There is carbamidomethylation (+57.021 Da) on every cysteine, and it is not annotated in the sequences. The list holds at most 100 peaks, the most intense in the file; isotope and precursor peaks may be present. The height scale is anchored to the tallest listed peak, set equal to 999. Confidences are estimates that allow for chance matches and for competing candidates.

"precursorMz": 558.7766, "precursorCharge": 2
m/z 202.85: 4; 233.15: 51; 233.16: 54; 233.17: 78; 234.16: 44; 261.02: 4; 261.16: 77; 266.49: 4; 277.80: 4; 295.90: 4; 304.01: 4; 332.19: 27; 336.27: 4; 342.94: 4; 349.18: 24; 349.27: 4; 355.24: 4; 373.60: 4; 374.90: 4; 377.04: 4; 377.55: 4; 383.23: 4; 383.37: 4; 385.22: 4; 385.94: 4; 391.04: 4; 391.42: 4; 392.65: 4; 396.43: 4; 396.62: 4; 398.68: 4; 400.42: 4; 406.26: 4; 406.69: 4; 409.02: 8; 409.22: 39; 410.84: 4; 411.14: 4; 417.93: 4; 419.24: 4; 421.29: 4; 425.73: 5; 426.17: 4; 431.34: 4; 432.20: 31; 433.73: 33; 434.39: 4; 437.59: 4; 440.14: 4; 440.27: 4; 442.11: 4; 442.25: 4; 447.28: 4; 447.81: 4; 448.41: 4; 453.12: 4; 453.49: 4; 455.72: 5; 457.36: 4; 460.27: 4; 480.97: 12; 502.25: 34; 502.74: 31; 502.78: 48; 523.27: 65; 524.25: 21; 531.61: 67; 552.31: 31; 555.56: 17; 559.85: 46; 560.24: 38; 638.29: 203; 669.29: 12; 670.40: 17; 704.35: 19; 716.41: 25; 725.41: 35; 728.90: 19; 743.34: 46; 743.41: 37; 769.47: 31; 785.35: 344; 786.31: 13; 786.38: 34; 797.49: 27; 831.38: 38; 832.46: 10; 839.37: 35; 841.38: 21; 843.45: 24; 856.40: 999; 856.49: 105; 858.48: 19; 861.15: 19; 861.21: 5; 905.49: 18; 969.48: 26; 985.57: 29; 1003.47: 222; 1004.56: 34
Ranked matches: {"IFAFDNFSR": "99%"}
Elemental formula: C53H73N13O14
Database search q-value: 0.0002
Precursor neutral mass: 1115.539 Da
Order taken from the database: F7-R9
Annotation: 233.17 -> a2, 261.16 -> b2, 332.19 -> b3, 409.22 -> y3, 523.27 -> y4, 638.29 -> y5, 785.35 -> y6, 839.37 -> y7-NH3, 856.40 -> y7, 1003.47 -> y8

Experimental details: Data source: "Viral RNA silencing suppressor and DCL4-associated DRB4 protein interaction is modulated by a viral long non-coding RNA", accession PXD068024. Sample species: Nicotiana benthamiana. Agroinfiltrated leaves; biotin 200 µM for 6 h; RIPA lysis, desalting, streptavidin bead enrichment, on-bead trypsin digestion; nanoElute 2 with timsTOF Pro 2, DDA. Anti-Flag immunoprecipitation runs on Q Exactive Plus. Recorded for this sample: material: leaf; treatment: TurboID-EYFP-p14 (bait); extract: streptavidin enrichment of biotinylated proteins; dose: 200 µM biotin; time: 40 h post-infiltration plus 6 h biotin; method: timsTOF Pro 2, DDA. Proteins were proteolysed with trypsin.